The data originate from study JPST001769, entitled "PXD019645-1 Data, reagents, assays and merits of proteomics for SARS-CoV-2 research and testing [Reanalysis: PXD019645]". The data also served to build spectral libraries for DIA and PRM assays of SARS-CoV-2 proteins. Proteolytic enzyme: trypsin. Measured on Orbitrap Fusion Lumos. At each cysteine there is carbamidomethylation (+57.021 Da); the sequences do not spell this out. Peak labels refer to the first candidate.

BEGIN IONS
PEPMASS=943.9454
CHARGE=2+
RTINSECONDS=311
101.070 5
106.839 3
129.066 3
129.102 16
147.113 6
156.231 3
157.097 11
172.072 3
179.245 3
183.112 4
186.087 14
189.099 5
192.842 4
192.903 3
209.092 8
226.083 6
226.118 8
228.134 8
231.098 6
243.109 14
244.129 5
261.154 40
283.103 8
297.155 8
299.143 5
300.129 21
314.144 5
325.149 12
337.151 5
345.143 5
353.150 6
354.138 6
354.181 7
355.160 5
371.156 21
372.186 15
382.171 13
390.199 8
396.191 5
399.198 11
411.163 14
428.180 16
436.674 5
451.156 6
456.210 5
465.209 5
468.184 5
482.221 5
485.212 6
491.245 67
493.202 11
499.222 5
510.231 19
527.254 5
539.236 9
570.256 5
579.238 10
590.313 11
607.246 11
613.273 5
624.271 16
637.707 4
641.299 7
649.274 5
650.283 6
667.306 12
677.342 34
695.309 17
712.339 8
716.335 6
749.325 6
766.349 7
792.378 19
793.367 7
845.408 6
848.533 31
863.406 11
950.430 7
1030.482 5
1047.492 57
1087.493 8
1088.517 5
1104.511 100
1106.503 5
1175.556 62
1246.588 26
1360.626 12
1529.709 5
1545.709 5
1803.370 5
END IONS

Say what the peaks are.
147.113 [y1 +K] | 261.154 [y2 +N] | 390.199 [y3 +E] | 491.245 [y4 +T] | 590.313 [y5 +V] | 677.342 [y6 +S] | 792.378 [y7 +D] | 863.406 [y8 +A] | 950.430 [y9 +S] | 1047.492 [y10 +P] | 1104.511 [y11 +G] | 1175.556 [y12 +A] | 1246.588 [y13 +A] | 1360.626 [y14 +N] | 1545.709 [y16 +GQ] | 157.097 [b2 +VG] | 228.134 [b3 +A] | 399.198 [b5 +NG] | 527.254 [b6 +Q] | 641.299 [b7 +N] | 712.339 [b8 +A] | 244.129 [y2-NH3] | 372.186 [y3-H2O] | 845.408 [y8-H2O] | 1030.482 [y10-NH3] | 1087.493 [y11-NH3] | 325.149 [b4-NH3] | 382.171 [b5-NH3] | 510.231 [b6-NH3] | 624.271 [b7-NH3] | 695.309 [b8-NH3] | 766.349 [b9-NH3] | 129.102 [a2] | 129.066 [int. GA] | 172.072 [int. NG] | 186.087 [int. AN] | 226.118 [int. AGP] | 231.098 [int. TE] | 243.109 [int. QN] | 297.155 [int. AAGP] | 300.129 [int. NGQ] | 314.144 [int. QNA] | 371.156 [int. PSAD] | 101.070 [immonium Q]

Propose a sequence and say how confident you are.
  VGANGQNAAGPSADSVTENK - 99%

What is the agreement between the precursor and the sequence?
Error -0.2 ppm vs. calculated m/z 943.9456.

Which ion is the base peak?
The peak at m/z 1104.511 is assigned to y11, which represents the last 11 residues (GPSADSVTENK), charge 1+.